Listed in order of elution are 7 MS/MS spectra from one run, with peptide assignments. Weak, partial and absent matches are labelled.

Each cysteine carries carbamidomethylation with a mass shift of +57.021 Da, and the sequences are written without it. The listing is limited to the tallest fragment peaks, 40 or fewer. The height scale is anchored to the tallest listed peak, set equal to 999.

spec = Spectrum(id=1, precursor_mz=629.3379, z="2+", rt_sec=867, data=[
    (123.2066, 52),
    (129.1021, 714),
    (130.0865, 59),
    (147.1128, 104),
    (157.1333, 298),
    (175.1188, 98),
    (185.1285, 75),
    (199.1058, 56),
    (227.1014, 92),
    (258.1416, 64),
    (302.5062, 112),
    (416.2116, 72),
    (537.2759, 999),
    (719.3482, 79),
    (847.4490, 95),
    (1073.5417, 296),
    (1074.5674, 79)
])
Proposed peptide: ALPEKEQSVEK (strong, 90%)
Mods: none
Neutral mass: 1256.661 Da
Fragment annotation:
mz,ion
129.1021,y1-H2O+
130.0865,y1-NH3+
147.1128,y1+
157.1333,a2+
185.1285,b2+
199.1058,int PE-CO
227.1014,int PE
258.1416,y2-H2O+
537.2759,y9++
719.3482,y6+
847.4490,y7+
1073.5417,y9+

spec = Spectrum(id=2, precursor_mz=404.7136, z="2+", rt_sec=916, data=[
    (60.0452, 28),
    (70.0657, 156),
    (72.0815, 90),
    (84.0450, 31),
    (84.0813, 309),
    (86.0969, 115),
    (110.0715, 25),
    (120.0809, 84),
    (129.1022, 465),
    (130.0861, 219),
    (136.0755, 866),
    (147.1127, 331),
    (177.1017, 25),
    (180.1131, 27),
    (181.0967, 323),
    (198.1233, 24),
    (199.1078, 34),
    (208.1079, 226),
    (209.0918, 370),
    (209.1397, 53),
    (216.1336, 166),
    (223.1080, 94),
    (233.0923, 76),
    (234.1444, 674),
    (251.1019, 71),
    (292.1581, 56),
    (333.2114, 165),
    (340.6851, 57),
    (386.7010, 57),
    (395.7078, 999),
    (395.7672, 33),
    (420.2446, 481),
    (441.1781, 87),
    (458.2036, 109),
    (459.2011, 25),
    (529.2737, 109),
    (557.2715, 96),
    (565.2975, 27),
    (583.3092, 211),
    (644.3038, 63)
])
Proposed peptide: QPYSVSK (strong, 95%)
Mods: none
Neutral mass: 807.413 Da
Fragment annotation:
mz,ion
60.0452,imm. S
70.0657,imm. P
72.0815,imm. V
84.0450,imm. Q-NH3
84.0813,imm. K-NH3
129.1022,y1-H2O+
130.0861,y1-NH3+
136.0755,imm. Y
147.1127,y1+
198.1233,a2+
208.1079,b2-H2O+
209.0918,b2-NH3+
216.1336,y2-H2O+
223.1080,int YS-CO
233.0923,int YS-H2O
234.1444,y2+
251.1019,int YS
292.1581,y5++
333.2114,y3+
340.6851,y6++
395.7078,prec-H2O++
420.2446,y4+
458.2036,b4-H2O+
557.2715,b5-H2O+
565.2975,y5-H2O+
583.3092,y5+
644.3038,b6-H2O+

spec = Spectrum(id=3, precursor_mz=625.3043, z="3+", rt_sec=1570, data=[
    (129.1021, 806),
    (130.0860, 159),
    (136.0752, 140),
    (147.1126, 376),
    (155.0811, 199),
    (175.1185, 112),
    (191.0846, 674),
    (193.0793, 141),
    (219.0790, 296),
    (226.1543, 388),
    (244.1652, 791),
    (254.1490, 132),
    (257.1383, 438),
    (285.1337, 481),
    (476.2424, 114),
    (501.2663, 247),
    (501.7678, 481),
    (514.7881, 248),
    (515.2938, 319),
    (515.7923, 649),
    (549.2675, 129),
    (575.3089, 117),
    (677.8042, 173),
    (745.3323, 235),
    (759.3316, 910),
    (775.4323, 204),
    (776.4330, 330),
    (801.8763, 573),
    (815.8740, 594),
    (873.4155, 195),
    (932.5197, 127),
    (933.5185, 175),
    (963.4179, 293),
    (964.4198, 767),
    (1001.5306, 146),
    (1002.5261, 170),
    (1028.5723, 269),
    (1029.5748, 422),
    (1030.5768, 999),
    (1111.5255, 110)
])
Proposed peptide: LDDDEDRRNPQYIPK (moderate, 80%) / other (very weak, 20%)
Neutral mass: 1872.891 Da
Fragment annotation:
mz,ion
129.1021,y1-H2O+
130.0860,y1-NH3+
136.0752,imm. Y
147.1126,y1+
226.1543,y2-H2O+
244.1652,y2+
549.2675,y13+++
677.8042,b11++
759.3316,b12++
815.8740,b13++

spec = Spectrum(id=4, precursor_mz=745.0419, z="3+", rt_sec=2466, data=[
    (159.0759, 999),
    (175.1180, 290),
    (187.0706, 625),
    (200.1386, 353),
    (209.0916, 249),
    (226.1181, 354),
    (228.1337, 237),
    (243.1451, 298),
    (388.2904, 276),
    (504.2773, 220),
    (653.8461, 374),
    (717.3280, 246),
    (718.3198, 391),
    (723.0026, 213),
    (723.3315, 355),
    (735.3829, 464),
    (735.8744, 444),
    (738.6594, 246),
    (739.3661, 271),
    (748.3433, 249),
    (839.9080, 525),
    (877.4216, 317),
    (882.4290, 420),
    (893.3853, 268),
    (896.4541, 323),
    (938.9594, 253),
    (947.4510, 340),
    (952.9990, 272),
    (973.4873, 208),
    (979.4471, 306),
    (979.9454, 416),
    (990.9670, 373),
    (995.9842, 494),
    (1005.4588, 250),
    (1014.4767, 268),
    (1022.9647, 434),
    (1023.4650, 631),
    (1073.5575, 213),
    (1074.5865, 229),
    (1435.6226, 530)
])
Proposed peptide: EAQLIEQDHPEEAAVIRER (strong, 85%) / other (very weak, 15%)
Mods: none
Neutral mass: 2232.104 Da
Fragment annotation:
mz,ion
175.1180,y1+
653.8461,y11++
739.3661,prec-NH3+++
839.9080,y14++
896.4541,y15++
952.9990,y16++

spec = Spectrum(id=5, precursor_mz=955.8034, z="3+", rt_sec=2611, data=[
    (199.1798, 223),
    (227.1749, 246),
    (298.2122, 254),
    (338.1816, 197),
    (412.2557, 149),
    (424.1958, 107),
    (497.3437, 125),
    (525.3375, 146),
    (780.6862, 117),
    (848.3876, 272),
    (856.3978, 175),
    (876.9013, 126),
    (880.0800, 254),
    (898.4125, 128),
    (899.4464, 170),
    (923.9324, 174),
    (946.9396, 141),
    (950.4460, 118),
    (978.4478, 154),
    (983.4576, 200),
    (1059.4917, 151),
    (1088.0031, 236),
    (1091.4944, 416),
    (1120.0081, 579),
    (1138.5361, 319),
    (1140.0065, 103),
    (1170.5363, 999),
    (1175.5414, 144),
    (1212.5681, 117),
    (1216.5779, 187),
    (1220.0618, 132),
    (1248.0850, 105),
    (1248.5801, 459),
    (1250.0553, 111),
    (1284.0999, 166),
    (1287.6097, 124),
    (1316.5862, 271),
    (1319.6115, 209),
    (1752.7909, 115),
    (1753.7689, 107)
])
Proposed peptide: not identified
Neutral mass: 2864.388 Da

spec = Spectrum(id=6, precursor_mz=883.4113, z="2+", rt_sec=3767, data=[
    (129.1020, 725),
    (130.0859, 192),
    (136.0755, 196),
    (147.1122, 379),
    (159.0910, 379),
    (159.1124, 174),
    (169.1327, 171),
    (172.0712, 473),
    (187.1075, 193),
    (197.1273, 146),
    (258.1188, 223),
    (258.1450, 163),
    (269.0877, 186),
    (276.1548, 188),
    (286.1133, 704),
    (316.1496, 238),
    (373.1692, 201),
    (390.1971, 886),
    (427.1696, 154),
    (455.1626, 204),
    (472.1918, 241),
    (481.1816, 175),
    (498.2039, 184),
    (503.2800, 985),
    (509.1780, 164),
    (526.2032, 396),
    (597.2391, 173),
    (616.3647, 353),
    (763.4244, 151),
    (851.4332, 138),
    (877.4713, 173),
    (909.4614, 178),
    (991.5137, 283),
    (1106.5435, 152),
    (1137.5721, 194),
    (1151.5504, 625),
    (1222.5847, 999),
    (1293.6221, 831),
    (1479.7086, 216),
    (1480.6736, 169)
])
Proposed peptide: no reliable match
Neutral mass: 1764.808 Da
Part of the spectrum fits: NGNWAACNNFIINEK (2+), giving y1+ 147.1122, b2+ 172.0712, y2+ 276.1548, b3+ 286.1133, y3+ 390.1971, b4+ 472.1918, y4+ 503.2800, y5+ 616.3647, y9+ 1151.5504, y10+ 1222.5847, y11+ 1293.6221, y12+ 1479.7086

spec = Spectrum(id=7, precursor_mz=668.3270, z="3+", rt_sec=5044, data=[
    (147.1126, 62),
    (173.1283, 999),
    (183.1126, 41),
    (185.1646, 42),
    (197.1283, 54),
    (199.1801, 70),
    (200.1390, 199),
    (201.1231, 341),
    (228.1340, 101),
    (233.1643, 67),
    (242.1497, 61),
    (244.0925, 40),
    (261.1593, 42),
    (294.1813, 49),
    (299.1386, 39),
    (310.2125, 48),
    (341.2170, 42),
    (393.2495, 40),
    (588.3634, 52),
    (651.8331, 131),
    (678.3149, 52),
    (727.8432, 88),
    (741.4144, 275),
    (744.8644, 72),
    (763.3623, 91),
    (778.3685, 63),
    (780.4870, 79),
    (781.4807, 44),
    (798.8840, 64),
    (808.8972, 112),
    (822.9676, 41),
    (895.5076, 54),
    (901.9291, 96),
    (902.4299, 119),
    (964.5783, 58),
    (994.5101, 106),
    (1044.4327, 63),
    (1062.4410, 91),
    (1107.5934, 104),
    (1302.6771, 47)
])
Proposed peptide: not identified
Neutral mass: 2001.959 Da

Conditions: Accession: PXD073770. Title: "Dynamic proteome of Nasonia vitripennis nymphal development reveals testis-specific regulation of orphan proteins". Source organism: Nasonia vitripennis. The enzyme used for digestion was trypsin. Acquisition instrument: Q Exactive HF.